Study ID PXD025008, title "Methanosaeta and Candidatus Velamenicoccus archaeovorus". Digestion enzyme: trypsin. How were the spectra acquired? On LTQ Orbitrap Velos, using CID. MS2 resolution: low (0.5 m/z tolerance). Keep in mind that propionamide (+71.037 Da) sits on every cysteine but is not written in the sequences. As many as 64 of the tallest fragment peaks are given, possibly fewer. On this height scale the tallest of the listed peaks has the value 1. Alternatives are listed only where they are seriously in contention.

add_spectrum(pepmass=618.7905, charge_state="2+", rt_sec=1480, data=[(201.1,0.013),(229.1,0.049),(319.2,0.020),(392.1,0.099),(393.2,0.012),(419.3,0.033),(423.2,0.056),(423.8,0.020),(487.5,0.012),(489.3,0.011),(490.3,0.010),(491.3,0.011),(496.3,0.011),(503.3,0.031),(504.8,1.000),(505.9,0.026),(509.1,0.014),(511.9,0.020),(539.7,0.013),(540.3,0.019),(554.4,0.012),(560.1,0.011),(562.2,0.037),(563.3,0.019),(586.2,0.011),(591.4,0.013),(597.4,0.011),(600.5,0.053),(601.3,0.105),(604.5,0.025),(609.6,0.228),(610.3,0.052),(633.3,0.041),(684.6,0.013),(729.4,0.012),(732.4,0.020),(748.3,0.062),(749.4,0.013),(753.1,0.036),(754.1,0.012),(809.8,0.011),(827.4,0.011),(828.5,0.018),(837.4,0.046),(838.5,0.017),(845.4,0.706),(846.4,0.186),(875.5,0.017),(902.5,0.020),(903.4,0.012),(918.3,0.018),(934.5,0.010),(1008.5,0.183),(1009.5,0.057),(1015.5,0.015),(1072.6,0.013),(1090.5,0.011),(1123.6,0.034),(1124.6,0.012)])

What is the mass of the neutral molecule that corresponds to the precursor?
Neutral mass: 1235.566 Da; formula: (m/z − 1.00728) × 2.

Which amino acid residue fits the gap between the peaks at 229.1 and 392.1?
The spacing comes out at 163.0. That corresponds to tyrosine (Y), residue mass 163.1.

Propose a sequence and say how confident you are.
IDYPDQGEATK, very high

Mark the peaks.
b2 (229.1); y3 (319.2); b3 (392.1); b3 M+1 (393.2); y8++ (423.2); y9++ (504.8); y10++ (562.2); b5 (604.5); precursor-H2O++ (609.6); y6 (633.3); b6 (732.4); y7 (748.3); y7 M+1 (749.4); y8 (845.4); y8 M+1 (846.4); y9 (1008.5); y9 M+1 (1009.5); y10 (1123.6); y10 M+1 (1124.6)

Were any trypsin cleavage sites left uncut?
No missed sites.